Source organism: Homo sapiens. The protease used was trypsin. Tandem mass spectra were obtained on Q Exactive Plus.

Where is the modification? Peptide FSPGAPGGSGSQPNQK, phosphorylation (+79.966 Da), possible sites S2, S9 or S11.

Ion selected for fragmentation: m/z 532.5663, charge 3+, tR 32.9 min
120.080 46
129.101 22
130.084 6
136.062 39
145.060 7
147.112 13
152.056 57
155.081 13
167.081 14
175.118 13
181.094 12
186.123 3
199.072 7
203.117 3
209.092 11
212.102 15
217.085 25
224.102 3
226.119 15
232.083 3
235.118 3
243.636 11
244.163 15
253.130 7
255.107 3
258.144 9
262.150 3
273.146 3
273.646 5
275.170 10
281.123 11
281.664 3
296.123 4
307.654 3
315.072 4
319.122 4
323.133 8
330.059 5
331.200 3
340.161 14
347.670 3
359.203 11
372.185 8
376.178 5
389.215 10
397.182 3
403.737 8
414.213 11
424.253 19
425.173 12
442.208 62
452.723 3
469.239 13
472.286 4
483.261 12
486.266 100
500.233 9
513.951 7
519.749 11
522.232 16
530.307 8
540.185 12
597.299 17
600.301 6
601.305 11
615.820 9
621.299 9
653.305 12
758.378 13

The position is S2, as in FS[Phospho]PGAPGGSGSQPNQK. The ion evidence from b2 at 315.072 and b5 at 540.185 matches a modified S2 and not a modification on S9. The modification must be on S2, not on S11, to fit b2 at 315.072, b5 at 540.185 and y7 at 758.378.

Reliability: almost certain
Fragment matches:
immonium F	120.080
y1-H2O	129.101
y1-NH3	130.084
int GS	145.060
y1	147.112
int PG	155.081
int PN	212.102
int QP	226.119
y4 2+	243.636
y2-NH3	258.144
y2	275.170
b2	315.072
int QPN	340.161
y3-NH3	372.185
y3	389.215
b5-H3PO4	442.208
y4-NH3	469.239
y4	486.266
y11-H2O 2+	519.749
b5	540.185
y5-NH3	597.299
b8-H3PO4	653.305
y7	758.378